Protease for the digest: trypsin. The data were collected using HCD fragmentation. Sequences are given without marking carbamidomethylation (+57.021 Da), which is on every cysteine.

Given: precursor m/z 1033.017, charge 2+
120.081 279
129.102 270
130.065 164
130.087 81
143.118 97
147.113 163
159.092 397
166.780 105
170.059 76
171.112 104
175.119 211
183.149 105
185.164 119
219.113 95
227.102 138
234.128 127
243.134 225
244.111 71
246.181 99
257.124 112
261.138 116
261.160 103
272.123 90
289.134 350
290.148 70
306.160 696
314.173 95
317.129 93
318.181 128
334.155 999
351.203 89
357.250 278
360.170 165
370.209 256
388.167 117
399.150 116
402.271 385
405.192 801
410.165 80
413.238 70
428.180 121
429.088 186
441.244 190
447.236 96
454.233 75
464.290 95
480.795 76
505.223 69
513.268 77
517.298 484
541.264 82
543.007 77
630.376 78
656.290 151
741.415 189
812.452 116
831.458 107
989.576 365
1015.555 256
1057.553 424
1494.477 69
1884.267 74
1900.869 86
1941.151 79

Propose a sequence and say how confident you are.
WFAVLEFDPESNIN[+0.9840]GVVK (0.99)

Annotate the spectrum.
120.081 [Imm-F] | 129.102 [y1-H2O] | 130.087 [y1-NH3] | 143.118 [AV-CO internal] | 147.113 [y1] | 159.092 [Imm-W] | 171.112 [AV internal] | 219.113 [FA internal] | 227.102 [PE internal] | 243.134 [LE internal] | 246.181 [y2] | 272.123 [N[+0.9840]GV internal] | 306.160 [a2] | 318.181 [FAV internal] | 334.155 [b2] | 402.271 [y4] | 405.192 [b3] | 413.238 [AVLE internal] | 428.180 [PESN internal] | 517.298 [y5] | 541.264 [PESNI internal] | 630.376 [y6] | 656.290 [PESNIN[+0.9840] internal] | 831.458 [y8] | 1057.553 [y10]

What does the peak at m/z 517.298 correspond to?
m/z 517.298, ion y5, the last 5 residues (NGVVK), charge 1+.

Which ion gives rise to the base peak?
m/z 334.155 represents b2, namely the first 2 residues (WF), charge 1+.

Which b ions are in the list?
b2 and b3.

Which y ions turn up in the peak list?
y1, y2, y4, y5, y6, y8 and y10.